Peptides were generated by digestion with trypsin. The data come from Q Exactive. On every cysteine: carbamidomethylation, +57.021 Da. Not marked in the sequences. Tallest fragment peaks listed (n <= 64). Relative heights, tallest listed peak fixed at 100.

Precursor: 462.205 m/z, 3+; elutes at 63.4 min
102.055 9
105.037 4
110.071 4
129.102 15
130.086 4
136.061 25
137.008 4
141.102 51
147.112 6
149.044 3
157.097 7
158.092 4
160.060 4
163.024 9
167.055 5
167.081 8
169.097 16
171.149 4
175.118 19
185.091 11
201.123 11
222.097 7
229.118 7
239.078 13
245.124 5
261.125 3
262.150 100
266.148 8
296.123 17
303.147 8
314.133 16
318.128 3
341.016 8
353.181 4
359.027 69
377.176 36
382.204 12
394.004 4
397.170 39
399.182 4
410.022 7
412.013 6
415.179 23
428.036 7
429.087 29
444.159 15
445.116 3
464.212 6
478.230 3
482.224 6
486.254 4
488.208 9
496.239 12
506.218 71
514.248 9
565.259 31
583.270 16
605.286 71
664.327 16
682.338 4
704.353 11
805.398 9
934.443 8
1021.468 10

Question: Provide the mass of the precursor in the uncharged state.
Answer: 1383.593 Da, calculated as (m/z − 1.00728) × 3.

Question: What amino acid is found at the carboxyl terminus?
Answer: The residue is arginine (R).

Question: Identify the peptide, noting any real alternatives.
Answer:
* S[Phospho]VPSETVVEDSR (secure, 98%)

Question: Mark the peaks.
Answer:
175.118 → y1 +R
262.150 → y2 +S
377.176 → y3 +D
506.218 → y4 +E
605.286 → y5 +V
303.147 → y5^2
704.353 → y6 +V
805.398 → y7 +T
934.443 → y8 +E
1021.468 → y9 +S
158.092 → y1-NH3
245.124 → y2-NH3
488.208 → y4-H2O
169.097 → b2-H3PO4
266.148 → b3-H3PO4
353.181 → b4-H3PO4
482.224 → b5-H3PO4
583.270 → b6-H3PO4
682.338 → b7-H3PO4
239.078 → a2
157.097 → internal PS-CO
167.081 → internal PS-H2O
185.091 → internal PS
201.123 → internal TV
229.118 → internal VE
296.123 → internal PSE-H2O
314.133 → internal PSE
318.128 → internal SET
415.179 → internal PSET
514.248 → internal PSETV
102.055 → imm. E

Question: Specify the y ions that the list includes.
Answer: y1, y2, y3, y4, y5, y6, y7, y8 and y9.